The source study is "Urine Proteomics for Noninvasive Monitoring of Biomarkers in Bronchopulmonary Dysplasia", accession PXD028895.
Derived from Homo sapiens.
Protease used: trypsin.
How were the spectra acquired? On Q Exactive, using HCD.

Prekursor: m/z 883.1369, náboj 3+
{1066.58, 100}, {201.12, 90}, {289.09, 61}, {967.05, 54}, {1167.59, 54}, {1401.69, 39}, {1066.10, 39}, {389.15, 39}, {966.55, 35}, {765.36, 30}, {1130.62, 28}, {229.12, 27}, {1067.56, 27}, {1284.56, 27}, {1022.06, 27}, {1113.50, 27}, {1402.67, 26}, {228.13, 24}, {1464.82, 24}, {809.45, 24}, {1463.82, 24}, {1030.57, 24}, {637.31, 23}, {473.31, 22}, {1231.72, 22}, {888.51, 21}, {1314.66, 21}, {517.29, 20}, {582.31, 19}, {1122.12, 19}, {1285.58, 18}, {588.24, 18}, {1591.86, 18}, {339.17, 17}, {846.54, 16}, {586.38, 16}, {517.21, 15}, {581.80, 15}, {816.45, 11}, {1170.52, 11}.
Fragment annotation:
201.12	a2
228.13	GVA internal
229.12	b2
389.15	b3
473.31	y4
517.21	b4
586.38	y5
588.24	b5
846.54	y7
888.51	y15^2
966.55	y17^2
967.05	y17^2 13C
1022.06	y18-NH3^2
1030.57	y18^2
1066.10	y19^2
1231.72	y10
1463.82	y12
1464.82	y12 13C
1591.86	y13
Putative peptide: DLC(+57.02)QAQGVALQTMKQEFLINLVK
Posterior probability: 0.99
Modifications: carbamidomethylation on C3
Elemental formula: C116H195N31O35S2
Theoretical neutral mass: 2646.3873 Da
Mass error: +0.6 ppm
Matched intensity: 47%
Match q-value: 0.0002
From protein: Alpha-fetoprotein (AFP, P02771)
Residues: 536-558
Taxon: Homo sapiens
Order taken from the database: D1-L2, G7-V8, A9-L10, T12-M13, K14-E16, F17-L18, N20-K23